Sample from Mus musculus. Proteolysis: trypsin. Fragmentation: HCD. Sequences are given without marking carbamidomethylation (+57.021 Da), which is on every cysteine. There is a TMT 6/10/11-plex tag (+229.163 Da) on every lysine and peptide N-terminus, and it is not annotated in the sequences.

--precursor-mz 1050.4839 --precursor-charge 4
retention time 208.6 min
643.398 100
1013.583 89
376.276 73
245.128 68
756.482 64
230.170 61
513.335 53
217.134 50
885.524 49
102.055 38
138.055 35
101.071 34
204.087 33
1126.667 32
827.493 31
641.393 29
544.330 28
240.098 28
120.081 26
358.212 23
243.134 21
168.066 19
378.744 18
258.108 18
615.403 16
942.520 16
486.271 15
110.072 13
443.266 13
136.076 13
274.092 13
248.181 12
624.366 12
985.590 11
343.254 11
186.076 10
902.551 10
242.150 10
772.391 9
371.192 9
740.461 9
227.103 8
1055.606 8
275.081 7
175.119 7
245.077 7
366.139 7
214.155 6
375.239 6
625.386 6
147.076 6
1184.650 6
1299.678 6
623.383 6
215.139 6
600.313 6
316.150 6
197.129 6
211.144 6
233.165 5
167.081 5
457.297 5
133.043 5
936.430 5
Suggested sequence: LGGSVLEQIPFLQNCEDEDS(ph)DEDDELDSVQHK
Posterior probability: 99%
Mods: phosphorylation on S20
Monoisotopic mass: 4197.8979 Da
Intensity explained: 82%
Backbone bonds with an ion: 17 of 31
Source protein: Striatin-4 (Strn4, P58404)
Protein positions: 257-288
Fragment matches: 101.071 = imm. Q; 102.055 = imm. E; 110.072 = imm. H; 120.081 = imm. F; 133.043 = imm. C(cam); 211.144 = internal-IP; 214.155 = internal-QI-CO; 215.139 = internal-LE-CO; 217.134 = internal-PF-CO; 230.170 = whole tag; 240.098 = internal-EQ-H2O; 242.150 = internal-QI; 243.134 = internal-LE; 245.077 = internal-ED; 245.128 = internal-PF; 258.108 = internal-EQ; 275.081 = internal-NC; 316.150 = internal-LDS; 343.254 = b1; 358.212 = internal-IPF; 371.192 = internal-LEQ; 376.276 = y1; 457.297 = b3; 486.271 = internal-QIPF; 513.335 = y2; 544.330 = b4; 600.313 = internal-PFLQN; 615.403 = a5; 623.383 = y3-H2O; 624.366 = y3-NH3; 625.386 = b5-H2O; 641.393 = y3; 643.398 = b5; 740.461 = y4; 756.482 = b6; 827.493 = y5; 885.524 = b7; 942.520 = y6; 985.590 = a8; 1013.583 = b8; 1055.606 = y7; 1126.667 = b9; 1184.650 = y8; 1299.678 = y9